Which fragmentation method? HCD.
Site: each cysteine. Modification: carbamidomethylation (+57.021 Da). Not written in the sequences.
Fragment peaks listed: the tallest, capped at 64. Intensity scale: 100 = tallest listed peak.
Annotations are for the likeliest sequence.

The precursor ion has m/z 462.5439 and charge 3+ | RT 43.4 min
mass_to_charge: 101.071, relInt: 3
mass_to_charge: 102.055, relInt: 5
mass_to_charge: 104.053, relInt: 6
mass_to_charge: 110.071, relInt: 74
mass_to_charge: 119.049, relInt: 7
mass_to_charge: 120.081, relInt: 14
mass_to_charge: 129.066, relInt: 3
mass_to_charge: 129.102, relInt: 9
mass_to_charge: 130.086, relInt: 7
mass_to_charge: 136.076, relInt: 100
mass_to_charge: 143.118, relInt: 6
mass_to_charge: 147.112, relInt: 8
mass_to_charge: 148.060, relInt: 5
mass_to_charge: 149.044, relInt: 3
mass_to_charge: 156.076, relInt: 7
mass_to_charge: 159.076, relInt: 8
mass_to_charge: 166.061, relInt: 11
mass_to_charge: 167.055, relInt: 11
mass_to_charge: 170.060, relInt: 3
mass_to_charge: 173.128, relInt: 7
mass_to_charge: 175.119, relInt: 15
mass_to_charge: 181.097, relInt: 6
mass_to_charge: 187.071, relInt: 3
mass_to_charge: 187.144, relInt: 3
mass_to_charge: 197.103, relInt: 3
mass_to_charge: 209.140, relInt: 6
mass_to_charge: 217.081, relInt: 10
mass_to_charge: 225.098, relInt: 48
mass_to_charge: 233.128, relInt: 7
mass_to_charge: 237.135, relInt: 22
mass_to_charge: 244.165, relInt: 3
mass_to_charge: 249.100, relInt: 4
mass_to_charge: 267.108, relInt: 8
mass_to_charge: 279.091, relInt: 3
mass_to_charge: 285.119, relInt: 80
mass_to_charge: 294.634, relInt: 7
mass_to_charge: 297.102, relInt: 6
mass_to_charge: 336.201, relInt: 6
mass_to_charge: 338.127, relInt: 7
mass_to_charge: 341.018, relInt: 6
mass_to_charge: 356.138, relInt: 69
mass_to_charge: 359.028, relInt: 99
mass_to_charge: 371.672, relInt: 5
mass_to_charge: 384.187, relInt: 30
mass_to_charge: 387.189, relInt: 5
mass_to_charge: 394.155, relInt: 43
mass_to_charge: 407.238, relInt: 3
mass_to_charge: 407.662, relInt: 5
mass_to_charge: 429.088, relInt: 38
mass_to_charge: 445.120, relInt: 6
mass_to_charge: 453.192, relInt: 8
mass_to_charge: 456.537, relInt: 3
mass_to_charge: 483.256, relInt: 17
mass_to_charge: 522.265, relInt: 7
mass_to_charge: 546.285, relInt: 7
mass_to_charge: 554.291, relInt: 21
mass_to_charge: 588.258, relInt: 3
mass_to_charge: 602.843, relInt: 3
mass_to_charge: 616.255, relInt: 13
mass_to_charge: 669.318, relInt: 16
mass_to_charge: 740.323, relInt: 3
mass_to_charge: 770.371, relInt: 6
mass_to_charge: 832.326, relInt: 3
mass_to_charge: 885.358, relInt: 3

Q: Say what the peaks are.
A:
* 136.076 = Imm-Y
* 285.119 = y_2+
* 110.071 = Imm-H
* 356.138 = b_3+
* 225.098 = b_2+
* 384.187 = y_3+
* 237.135 = internal-VH
* 554.291 = y_5+
* 483.256 = y_4+
* 669.318 = y_6+
* 616.255 = b_5+
* 217.081 = internal-TD
* 453.192 = b_4+
* 267.108 = y_2-H2O+
* 159.076 = internal-DA-CO
* 338.127 = b_3-H2O+
* 233.128 = y_4-H2O++
* 770.371 = y_7+
* 104.053 = Imm-M
* 336.201 = internal-VVH
* 209.140 = internal-VH-CO
* 102.055 = Imm-E
* 148.060 = y_1+
* 387.189 = internal-TDAV
* 407.662 = b_7-H2O++
* 187.071 = internal-DA
* 885.358 = b_8-H2O+
* 407.238 = internal-AVVH
* 197.103 = a_2+
* 456.537 = precursor-H2O+++
* 588.258 = a_5+
* 832.326 = b_7+

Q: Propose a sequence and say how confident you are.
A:
  SHMPYTDAVVHE: 99%

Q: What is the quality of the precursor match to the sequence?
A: The deviation from the calculated m/z of 462.5433 is +1.2 ppm.

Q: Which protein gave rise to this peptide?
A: Cytochrome P450 2C8 (CYP2C8, P10632), residues 343 to 354; the same sequence is also encoded elsewhere (other genes: 2).

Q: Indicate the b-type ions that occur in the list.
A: b2, b3, b4, b5 and b7.

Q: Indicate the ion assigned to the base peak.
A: Ion: Imm-Y. m/z: 136.076. Corresponds to the immonium ion of tyrosine.